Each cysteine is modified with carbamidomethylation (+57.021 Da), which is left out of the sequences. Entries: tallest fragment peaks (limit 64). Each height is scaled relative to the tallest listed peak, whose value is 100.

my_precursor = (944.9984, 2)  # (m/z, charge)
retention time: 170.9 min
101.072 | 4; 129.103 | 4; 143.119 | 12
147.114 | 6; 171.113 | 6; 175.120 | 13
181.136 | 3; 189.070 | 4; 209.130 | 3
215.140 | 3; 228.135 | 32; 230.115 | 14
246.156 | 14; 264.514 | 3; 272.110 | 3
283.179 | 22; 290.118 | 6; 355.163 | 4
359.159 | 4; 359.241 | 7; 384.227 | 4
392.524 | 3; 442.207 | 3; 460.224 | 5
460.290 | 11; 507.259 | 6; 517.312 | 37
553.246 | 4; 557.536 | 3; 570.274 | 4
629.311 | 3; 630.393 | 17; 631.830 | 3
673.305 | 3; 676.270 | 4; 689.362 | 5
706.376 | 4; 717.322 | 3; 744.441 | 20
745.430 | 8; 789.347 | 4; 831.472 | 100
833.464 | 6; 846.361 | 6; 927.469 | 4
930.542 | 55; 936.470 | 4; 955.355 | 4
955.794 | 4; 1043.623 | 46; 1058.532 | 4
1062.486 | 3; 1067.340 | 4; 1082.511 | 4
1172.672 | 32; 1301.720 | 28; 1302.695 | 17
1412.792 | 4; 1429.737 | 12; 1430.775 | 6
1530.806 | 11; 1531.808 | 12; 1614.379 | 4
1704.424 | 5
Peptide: GIGMTQEELVSNLGTIAR
Match confidence: almost certain, 99%
Matched intensity: 74% | Source protein: Heat shock protein 75 kDa, mitochondrial (TRAP1, Q12931) | Protein's organism: Homo sapiens | Neutral mass: 1887.982 Da
Peak identities:
101.072,imm(Q)
143.119,a2
171.113,b2
175.120,y1
189.070,internal GM
215.140,internal TI
228.135,b3
230.115,internal TQ
246.156,y2
272.110,internal GMT-H2O
290.118,internal GMT
359.159,internal TQE
359.241,y3
460.224,b5
460.290,y4
517.312,y5
570.274,b6-H2O
630.393,y6
706.376,y13-H2O(2+)
717.322,b7
744.441,y7
831.472,y8
846.361,b8
930.542,y9
1043.623,y10
1058.532,b10
1172.672,y11
1301.720,y12
1530.806,y14
1531.808,y14 iso1

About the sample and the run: The sample was sourced from Homo sapiens. Experimental condition: method: Q Exactive, LC-MS/MS. Fragment ions were generated by HCD.